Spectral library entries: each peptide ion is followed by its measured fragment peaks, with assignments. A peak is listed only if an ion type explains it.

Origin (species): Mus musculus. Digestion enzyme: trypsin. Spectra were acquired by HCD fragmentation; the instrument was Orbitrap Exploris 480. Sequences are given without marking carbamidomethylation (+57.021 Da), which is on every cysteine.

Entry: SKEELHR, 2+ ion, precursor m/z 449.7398
- 683.346 (100) <y5>
- 554.303 (31) <y4>
- 175.119 (29) <y1>
- 425.262 (17) <y3>
- 216.134 (16) <b2>
- 406.226 (12) <y6^2>
- 110.071 (12) <immonium H>
- 665.335 (11) <y5-18>
- 312.177 (10) <y2>
- 198.123 (6) <b2-18>
- 345.175 (6) <b3>
- 397.712 (5) <y6-17^2>
- 327.167 (4) <b3-18>
- 295.149 (4) <y2-17>
- 199.107 (4) <b2-17>
- 333.172 (3) <y5-18^2>
- 536.292 (3) <y4-18>
- 440.735 (3) <prec-18^2>
- 441.226 (3) <prec-17^2>
- 240.134 (2) <int KE-18>
- 158.093 (2) <y1-17>
- 509.238 (2) <int EELH>
- 724.363 (2) <b6>
- 258.145 (2) <int KE>
- 380.194 (2) <int ELH>
- 811.448 (2) <y6>
- 696.363 (2) <a6>
- 112.086 (2) <immonium R-17>
- 251.151 (1) <int LH>
How sure: confident

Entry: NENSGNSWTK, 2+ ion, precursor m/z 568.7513
- 129.102 (100) <y1-18>
- 147.113 (87) <y1>
- 216.098 (75) <a2>
- 893.411 (63) <y8>
- 244.093 (54) <b2>
- 130.086 (50) <y1-17>
- 248.160 (48) <y2>
- 226.082 (48) <b2-18>
- 779.374 (46) <y7>
- 692.324 (36) <y6>
- 876.374 (30) <y8-17>
- 521.265 (27) <y4>
- 434.235 (20) <y3>
- 159.091 (18) <immonium W>
- 635.307 (16) <y5>
- 560.246 (12) <prec-17^2>
How sure: confident

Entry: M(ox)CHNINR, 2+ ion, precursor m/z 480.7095
- 110.071 (100) <immonium H>
- 175.119 (84) <y1>
- 653.349 (68) <y5>
- 516.288 (67) <y4>
- 327.178 (39) <y5^2>
- 407.199 (30) <y6^2>
- 448.711 (20) <prec-64^2>
- 813.388 (18) <y6>
- 158.092 (13) <y1-17>
- 402.243 (12) <y3>
- 289.160 (10) <y2>
How sure: confident

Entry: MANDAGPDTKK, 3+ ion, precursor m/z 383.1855
- 129.102 (100) <y1-18>
- 645.356 (55) <y6>
- 147.113 (39) <y1>
- 432.154 (34) <b4>
- 588.334 (33) <y5>
- 175.090 (33) <a2>
- 294.671 (30) <y5^2>
- 301.114 (29) <int AND>
- 130.086 (29) <y1-17>
- 716.394 (26) <y7>
- 376.256 (25) <y3>
- 831.419 (24) <y8>
- 491.285 (23) <y4>
- 230.077 (23) <int ND>
- 230.149 (21) <int TK>
- 275.207 (21) <y2>
- 213.087 (14) <int PD>
- 203.084 (14) <b2>
- 186.087 (13) <int AN>
- 127.087 (13) <int GP-28>
- 314.136 (12) <int PDT>
- 323.179 (11) <y6^2>
- 155.081 (8) <int GP>
- 317.129 (8) <b3>
- 185.093 (7) <int PD-28>
- 270.109 (7) <int GPD>
- 627.346 (6) <y6-18>
- 371.155 (6) <int GPDT>
- 473.238 (6) <y9^2>
- 442.227 (6) <int PDTK>
- 202.082 (6) <int ND-28>
- 416.213 (6) <y8^2>
- 212.139 (5) <int TK-18>
- 158.092 (5) <int AN-28>
How sure: confident

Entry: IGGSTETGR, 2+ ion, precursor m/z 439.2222
- 764.352 (100) <y8>
- 707.331 (28) <y7>
- 171.113 (12) <b2>
- 563.279 (10) <y5>
- 333.188 (9) <y3>
- 462.230 (6) <y4>
- 746.342 (6) <y8-18>
- 650.310 (6) <y6>
- 143.118 (5) <a2>
- 175.119 (5) <y1>
- 747.329 (4) <y8-17>
- 316.161 (3) <y3-17>
- 228.134 (3) <b3>
- 171.076 (2) <int ST-18>
- 273.138 (2) <y5-18^2>
- 689.321 (2) <y7-18>
- 231.097 (2) <int TE>
- 232.140 (2) <y2>
- 189.087 (1) <int ST>
- 444.221 (1) <y4-18>
- 158.092 (1) <y1-17>
- 112.087 (1) <immonium R-17>
How sure: confident

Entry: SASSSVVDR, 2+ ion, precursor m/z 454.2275
- 131.081 (100) <a2>
- 749.377 (95) <y7>
- 159.076 (57) <b2>
- 175.119 (48) <y1>
- 575.315 (44) <y5>
- 662.345 (42) <y6>
- 389.215 (25) <y3>
- 488.282 (22) <y4>
- 731.361 (11) <y7-18>
- 147.076 (9) <int SS-28>
- 228.098 (7) <b3-18>
- 175.072 (7) <int SS>
- 246.106 (6) <b3>
- 273.119 (6) <y2-17>
- 290.145 (6) <y2>
- 157.060 (5) <int SS-18>
- 112.087 (5) <immonium R-17>
- 158.092 (5) <y1-17>
- 820.416 (4) <y8>
How sure: confident